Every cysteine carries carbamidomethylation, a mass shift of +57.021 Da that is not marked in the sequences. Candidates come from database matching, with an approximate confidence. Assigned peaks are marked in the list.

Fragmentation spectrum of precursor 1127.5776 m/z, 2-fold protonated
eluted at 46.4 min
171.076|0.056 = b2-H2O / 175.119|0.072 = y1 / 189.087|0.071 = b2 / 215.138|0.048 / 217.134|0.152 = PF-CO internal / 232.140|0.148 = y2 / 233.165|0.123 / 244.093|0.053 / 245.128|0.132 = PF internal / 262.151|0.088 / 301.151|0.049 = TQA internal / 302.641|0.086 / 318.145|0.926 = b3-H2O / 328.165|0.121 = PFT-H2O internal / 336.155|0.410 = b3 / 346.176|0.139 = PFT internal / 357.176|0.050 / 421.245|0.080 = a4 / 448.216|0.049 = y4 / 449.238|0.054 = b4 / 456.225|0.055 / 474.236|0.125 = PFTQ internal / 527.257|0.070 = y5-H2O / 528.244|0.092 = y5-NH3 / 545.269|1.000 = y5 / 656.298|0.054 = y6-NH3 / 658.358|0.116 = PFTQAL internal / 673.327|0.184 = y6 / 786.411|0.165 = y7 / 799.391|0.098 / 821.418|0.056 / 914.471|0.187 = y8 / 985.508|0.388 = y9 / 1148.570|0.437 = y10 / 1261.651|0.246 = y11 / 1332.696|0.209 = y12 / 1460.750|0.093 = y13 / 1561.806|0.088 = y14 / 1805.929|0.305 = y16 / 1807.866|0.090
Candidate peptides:
1. TSFIPFTQALYAQLQPSEGR: 99%
Monoisotopic mass: 2253.1430 Da; Bonds covered: 16 of 19; Source protein: Serine protease inhibitor (serp1, Q8WT41); Residues: 5-24; Precursor neutral mass: 2253.141 Da; Order taken from the database: T1-S2, P5-F6, S17-E18

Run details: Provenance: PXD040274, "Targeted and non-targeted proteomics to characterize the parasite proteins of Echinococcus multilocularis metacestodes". Sample species: Echinococcus multilocularis. Sample conditions: material: metacestode vesicle tissue; method: nanoLC C18, Q Exactive, data-dependent label-free. Proteins were proteolysed with trypsin. Fragmentation by HCD.